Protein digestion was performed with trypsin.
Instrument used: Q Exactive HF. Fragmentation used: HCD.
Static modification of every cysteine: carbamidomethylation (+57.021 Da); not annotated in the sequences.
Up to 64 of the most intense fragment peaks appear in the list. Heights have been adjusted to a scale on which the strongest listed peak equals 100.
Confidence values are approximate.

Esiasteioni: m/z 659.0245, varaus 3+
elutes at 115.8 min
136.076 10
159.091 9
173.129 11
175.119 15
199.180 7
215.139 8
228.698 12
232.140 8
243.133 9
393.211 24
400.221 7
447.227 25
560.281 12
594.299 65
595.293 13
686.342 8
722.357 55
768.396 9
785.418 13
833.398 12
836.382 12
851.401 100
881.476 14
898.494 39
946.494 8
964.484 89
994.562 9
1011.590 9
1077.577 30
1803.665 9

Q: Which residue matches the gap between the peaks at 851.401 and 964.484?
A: The observed gap, 113.083, agrees with the residue mass of leucine or isoleucine (L/I), 113.084.

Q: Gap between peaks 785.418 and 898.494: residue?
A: Observed difference: 113.076. Matching residue: leucine or isoleucine (L/I). Residue mass: 113.084.

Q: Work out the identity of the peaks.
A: 851.401 y(7); 964.484 y(8); 594.299 y(5); 722.357 y(6); 898.494 b(9); 1077.577 y(9); 447.227 y(4); 393.211 b(8)++; 175.119 y(1); 881.476 b(9)-NH3; 785.418 b(8); 243.133 internal IE; 994.562 b(10)-NH3; 1011.590 b(10); 215.139 internal IE-CO; 232.140 y(2)

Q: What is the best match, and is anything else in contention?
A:
- QKTAAVDALLIEQFNTGR (confidence 0.99)

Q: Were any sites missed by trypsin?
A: Missed cleavages: 1; C-terminal to K2.

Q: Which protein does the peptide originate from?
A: Small ribosomal subunit protein eS8 (rps-8, P48156), residues 153 to 170.

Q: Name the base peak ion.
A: The ion y(7) gives the peak at m/z 851.401; it corresponds to the last 7 residues (EQFNTGR), charge 1+.